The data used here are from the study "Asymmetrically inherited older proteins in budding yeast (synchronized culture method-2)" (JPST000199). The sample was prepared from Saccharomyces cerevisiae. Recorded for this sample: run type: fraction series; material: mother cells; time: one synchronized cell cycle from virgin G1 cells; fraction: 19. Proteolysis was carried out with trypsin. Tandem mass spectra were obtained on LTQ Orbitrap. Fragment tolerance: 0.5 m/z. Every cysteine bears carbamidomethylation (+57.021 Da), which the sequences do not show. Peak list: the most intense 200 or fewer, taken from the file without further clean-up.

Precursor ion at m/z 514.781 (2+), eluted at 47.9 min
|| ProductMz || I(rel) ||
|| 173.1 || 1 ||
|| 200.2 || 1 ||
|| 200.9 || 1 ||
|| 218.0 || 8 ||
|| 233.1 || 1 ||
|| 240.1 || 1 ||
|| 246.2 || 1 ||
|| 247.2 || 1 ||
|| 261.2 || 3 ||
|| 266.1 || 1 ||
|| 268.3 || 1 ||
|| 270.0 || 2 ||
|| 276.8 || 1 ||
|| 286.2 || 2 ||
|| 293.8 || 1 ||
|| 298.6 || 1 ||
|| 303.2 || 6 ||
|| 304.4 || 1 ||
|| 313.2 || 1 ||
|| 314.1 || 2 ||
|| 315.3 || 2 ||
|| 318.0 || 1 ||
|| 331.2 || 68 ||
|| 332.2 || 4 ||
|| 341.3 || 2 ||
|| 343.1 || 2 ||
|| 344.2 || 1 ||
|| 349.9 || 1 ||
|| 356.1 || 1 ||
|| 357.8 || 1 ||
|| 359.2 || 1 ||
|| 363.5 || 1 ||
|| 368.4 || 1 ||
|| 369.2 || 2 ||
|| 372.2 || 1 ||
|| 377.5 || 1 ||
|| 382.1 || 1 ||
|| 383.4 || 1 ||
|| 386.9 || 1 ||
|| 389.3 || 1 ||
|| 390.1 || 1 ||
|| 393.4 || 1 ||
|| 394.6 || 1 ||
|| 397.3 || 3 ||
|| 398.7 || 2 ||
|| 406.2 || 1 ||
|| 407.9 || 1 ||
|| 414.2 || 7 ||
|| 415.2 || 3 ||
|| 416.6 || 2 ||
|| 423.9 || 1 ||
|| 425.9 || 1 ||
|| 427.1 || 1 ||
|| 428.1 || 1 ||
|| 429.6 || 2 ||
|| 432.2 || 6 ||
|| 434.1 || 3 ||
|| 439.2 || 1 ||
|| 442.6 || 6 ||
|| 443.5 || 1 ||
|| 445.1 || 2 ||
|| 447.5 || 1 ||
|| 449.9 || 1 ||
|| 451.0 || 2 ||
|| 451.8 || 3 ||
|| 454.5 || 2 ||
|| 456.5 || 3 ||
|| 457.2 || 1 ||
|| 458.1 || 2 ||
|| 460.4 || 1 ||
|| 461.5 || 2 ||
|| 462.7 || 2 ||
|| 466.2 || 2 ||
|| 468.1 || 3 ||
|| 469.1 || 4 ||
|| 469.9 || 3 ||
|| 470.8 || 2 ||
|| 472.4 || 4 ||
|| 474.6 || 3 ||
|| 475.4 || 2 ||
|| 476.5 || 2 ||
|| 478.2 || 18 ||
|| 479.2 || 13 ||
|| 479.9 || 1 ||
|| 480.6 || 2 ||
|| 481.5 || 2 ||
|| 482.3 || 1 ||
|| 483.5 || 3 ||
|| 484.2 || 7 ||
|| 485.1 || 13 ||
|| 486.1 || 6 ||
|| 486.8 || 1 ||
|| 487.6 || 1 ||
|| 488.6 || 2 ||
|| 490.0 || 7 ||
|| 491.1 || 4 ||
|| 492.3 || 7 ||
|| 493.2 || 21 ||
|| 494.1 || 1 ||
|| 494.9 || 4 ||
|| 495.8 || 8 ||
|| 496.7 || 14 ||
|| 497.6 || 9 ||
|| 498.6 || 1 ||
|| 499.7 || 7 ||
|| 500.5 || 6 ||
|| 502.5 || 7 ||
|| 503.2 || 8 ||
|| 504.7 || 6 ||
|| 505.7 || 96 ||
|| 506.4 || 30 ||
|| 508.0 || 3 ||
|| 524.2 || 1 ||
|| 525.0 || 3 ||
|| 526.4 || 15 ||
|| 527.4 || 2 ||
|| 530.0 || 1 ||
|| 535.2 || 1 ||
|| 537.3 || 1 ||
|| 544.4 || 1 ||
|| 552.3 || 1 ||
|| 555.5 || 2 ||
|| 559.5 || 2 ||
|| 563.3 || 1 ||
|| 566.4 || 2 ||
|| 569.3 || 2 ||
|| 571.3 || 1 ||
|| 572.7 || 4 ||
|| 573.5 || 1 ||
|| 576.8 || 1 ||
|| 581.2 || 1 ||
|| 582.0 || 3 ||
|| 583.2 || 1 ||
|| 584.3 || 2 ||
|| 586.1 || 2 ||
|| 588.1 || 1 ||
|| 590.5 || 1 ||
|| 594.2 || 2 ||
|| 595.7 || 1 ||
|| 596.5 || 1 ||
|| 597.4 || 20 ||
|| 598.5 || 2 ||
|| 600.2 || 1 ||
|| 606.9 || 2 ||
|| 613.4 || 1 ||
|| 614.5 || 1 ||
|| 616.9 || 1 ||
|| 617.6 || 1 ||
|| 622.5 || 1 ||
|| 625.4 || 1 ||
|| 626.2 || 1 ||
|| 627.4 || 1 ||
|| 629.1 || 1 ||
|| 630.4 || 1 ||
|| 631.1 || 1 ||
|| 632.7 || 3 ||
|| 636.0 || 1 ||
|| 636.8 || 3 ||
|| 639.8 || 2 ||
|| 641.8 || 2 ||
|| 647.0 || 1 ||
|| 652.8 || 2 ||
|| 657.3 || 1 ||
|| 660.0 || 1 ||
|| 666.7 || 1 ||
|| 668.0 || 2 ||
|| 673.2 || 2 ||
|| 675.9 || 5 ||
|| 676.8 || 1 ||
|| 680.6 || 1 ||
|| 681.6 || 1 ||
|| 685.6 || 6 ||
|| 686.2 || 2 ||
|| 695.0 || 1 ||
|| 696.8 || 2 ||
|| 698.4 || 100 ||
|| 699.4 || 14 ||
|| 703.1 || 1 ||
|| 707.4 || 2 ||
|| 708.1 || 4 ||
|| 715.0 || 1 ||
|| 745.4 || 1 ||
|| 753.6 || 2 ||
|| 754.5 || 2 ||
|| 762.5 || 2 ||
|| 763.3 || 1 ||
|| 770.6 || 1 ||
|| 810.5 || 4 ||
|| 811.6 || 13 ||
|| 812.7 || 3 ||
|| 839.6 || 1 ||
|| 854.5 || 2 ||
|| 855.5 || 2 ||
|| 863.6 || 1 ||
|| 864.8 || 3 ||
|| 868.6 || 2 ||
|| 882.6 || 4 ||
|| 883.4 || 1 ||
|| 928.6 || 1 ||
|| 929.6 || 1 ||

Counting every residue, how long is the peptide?
Length: 9 residues.

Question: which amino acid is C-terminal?
Lysine, i.e. K.

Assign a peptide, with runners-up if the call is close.
CGITAPYLK[Label:13C(6)]
Conf.: very strong, 99%

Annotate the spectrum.
526.4 y(4)+, 597.4 y(5)+, 698.4 y(6)+, 811.6 y(7)+, 868.6 y(8)+, 218.0 b(2)+, 331.2 b(3)+, 432.2 b(4)+, 503.2 b(5)+, 414.2 b(4)-H2O+, 303.2 a(3)+, 505.7 p-H2O++, 527.4 y(4)+ iso1, 598.5 y(5)+ iso1, 699.4 y(6)+ iso1, 812.7 y(7)+ iso1

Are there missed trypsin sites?
No missed cleavages.

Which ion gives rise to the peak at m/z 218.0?
You are looking at b(2)+ at m/z 218.0, which corresponds to the first 2 residues (CG), charge 1+.